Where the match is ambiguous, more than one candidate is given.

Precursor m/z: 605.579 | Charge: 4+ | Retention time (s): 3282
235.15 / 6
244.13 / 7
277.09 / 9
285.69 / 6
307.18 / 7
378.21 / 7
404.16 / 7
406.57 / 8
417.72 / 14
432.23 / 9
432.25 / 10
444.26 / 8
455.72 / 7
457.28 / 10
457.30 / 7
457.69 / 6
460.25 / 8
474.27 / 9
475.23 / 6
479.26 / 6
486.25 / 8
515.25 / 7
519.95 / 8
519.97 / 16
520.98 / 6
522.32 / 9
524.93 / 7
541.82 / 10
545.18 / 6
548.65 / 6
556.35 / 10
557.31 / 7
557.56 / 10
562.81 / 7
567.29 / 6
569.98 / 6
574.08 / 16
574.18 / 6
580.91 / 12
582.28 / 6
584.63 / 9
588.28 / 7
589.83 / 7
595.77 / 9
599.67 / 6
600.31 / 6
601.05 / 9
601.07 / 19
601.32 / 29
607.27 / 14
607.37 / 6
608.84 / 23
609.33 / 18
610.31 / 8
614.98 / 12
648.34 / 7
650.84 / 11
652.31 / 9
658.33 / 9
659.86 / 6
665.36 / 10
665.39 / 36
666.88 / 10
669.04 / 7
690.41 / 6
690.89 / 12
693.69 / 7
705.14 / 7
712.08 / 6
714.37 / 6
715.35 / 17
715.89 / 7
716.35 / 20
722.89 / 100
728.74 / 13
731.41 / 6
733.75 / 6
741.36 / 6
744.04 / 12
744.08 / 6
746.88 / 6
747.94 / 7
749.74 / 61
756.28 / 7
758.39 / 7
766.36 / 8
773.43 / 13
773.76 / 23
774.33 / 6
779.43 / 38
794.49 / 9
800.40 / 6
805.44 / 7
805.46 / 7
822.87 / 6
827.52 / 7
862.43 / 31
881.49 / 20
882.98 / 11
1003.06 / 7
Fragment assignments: y4 457.28, y5²⁺ +I 285.69, y7 +KE 827.52, y10²⁺ +M(+15.99)EI 608.84, y11²⁺ +I 665.39, y12²⁺ +D 722.89, y13²⁺ +L 779.43, y13³⁺ 519.97, y15²⁺ +GF 881.49, y19³⁺ 749.74, y20³⁺ +A 773.43, b6 658.33, b7 +G 715.35, b8 +F 862.43, b20³⁺ 758.39, y12-NH3²⁺ 714.37, b9-H2O²⁺ 479.26, parent-H2O⁴⁺ 601.07, parent-NH3⁴⁺ 601.32, int. DKIE 486.25, y20³⁺ isotope 773.76
Best candidate: TADKIEGFLDIM(+15.99)EIKEIRPGK
Probability correct: 0.99
Also possible: none
Molecular formula: C107H179N27O34S
Monoisotopic mass: 2418.2828 Da
Bond coverage: 12 of 20
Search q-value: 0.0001
From protein: 1-phosphatidylinositol 4,5-bisphosphate phosphodiesterase gamma (PLCG2, A0AAA9S613)
Location: 112-132
Protein's organism: Bos taurus
Neutral mass: 2418.287 Da
Residues the ladder does not order: D3-E6, M12-I14, K15-E16, R18-G20

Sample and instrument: The sample is from Bos taurus. Recorded for this sample: material: feces; setting: rewilded free-ranging herd, forest and coastal foraging; extract: microbial cell protein, in-gel tryptic digest. Proteolysis: trypsin. Recorded on timsTOF Pro.